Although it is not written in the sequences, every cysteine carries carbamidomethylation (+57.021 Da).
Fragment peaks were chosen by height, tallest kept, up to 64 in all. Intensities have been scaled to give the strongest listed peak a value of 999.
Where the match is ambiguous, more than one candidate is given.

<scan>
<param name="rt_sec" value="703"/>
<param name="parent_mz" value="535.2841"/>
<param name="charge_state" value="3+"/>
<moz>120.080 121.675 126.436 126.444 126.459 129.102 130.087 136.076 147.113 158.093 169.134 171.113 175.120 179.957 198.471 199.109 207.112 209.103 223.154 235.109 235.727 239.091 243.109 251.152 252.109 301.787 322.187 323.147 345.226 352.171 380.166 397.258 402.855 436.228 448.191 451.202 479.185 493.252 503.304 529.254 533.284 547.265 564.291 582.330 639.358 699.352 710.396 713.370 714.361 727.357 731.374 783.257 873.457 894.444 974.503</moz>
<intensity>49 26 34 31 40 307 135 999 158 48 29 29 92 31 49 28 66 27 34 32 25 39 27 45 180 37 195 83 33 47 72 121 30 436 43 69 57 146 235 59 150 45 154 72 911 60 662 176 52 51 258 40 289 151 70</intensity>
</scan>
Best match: LAHNPPTYAGNAHIK
Match probability: 0.99
Molecular formula: C72H110N22O20; Error: +2.4 ppm; Source protein: Uncharacterized protein (SMACR_04390, A0A8S8ZSW1); Residues: 38-52; Taxon: Sordaria macrospora; Residues whose order the peaks leave open: L1-H3, N11-A12, H13-I14
Annotated peaks: y1-H2O (129.102) | y1-NH3 (130.087) | immonium Y (136.076) | y1 (147.113) | int PT-CO (171.113) | int PT (199.109) | int YA-CO (207.112) | int AH (209.103) | int HI-CO (223.154) | int YA (235.109) | int AGN (243.109) | int HI (251.152) | int HN (252.109) | b3 (322.187) | int AHN (323.147) | int GNAH (380.166) | y3 (397.258) | b4 (436.228) | b5 (533.284) | y5 (582.330) | y6 (639.358) | y7 (710.396) | b7-H2O (713.370) | b7-NH3 (714.361) | b7 (731.374) | y8 (873.457) | b8 (894.444) | y9 (974.503)

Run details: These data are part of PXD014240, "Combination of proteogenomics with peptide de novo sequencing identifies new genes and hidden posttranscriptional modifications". This one is from Sordaria macrospora. Conditions of this sample: strain: R19027 (wild type); genotype: wild type; genome: PRJNA391581; material: mycelium; time: 7 days; medium: BMM liquid medium; method: trypsin digestion, pH 8. Proteolysis was carried out with trypsin.